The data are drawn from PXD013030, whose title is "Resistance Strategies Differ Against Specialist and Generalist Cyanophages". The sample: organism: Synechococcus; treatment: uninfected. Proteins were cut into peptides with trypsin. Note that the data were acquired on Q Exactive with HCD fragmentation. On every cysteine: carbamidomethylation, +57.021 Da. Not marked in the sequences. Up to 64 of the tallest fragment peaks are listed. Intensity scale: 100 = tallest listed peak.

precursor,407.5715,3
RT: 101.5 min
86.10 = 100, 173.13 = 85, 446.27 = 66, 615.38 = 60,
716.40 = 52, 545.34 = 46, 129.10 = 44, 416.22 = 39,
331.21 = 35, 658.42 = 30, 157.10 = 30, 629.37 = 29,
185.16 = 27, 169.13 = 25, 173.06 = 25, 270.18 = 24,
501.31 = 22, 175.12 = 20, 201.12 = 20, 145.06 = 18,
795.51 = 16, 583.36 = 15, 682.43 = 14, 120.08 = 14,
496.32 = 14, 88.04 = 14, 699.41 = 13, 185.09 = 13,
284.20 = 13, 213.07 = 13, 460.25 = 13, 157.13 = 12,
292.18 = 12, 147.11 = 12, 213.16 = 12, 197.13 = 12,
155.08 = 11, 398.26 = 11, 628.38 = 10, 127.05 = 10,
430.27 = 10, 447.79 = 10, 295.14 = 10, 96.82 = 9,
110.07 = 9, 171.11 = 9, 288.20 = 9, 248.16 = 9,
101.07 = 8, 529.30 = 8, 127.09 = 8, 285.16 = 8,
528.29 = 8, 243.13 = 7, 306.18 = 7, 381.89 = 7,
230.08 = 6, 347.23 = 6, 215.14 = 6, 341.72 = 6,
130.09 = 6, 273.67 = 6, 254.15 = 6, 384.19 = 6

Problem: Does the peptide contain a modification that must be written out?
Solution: No, nothing to report.

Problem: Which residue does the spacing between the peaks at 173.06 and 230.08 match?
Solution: Spacing 57.02 -> glycine (G), residue mass 57.02.

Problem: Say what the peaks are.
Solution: 147.11 -> y1, 248.16 -> y2, 347.23 -> y3, 583.36 -> y5, 292.18 -> y5++, 682.43 -> y6, 341.72 -> y6++, 795.51 -> y7, 398.26 -> y7++, 447.79 -> y8++, 496.32 -> y9++, 331.21 -> y9+++, 173.06 -> b2, 230.08 -> b3, 129.10 -> y1-H2O, 130.09 -> y1-NH3, 215.14 -> y4-NH3++, 88.04 -> a1, 145.06 -> a2, 254.15 -> int(GPV), 86.10 -> immonium L/I, 110.07 -> immonium H

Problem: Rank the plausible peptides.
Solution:
* DGGPVLVHVVTK (0.99)
Probably co-isolated: GVLVGLTR (2+, m/z 407.76): 157.10 -> b2, 175.12 -> y1, 270.18 -> b3, 446.27 -> y4, 545.34 -> y5, 658.42 -> y6